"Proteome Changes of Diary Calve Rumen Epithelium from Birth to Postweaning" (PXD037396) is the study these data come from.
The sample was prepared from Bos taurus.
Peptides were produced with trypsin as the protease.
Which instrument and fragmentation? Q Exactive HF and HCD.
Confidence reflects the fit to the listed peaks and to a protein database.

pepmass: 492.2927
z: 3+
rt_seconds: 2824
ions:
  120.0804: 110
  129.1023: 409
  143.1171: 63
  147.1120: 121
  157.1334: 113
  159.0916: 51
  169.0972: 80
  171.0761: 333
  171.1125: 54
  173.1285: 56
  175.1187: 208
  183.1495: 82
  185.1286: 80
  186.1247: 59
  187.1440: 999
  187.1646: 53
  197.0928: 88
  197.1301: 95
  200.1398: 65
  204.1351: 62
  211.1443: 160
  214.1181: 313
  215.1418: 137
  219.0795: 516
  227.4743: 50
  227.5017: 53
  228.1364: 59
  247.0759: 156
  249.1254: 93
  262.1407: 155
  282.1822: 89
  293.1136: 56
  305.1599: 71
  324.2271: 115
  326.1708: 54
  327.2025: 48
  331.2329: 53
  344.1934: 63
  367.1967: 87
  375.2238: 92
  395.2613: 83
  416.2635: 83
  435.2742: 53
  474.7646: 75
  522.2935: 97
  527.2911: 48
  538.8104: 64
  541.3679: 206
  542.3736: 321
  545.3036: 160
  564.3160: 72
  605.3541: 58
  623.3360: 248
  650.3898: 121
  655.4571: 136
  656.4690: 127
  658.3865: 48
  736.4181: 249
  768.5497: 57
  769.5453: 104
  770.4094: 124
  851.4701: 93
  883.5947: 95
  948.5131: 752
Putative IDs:
* TLALKPSSLELFR | 99%
Calculated monoisotopic mass: 1473.8555 Da
Precursor error: +0.5 ppm
Bond coverage: 7 of 12
Species: Bos taurus
Measured neutral mass: 1473.856 Da
Matched peaks:
- Imm-F, 120.0804
- y1, 175.1187
- a2, 187.1440
- b2-H2O, 197.1301
- b2, 215.1418
- y2-NH3, 305.1599
- y3, 435.2742
- y8++, 474.7646
- y9++, 538.8104
- y4, 564.3160
- y7, 851.4701
- y8, 948.5131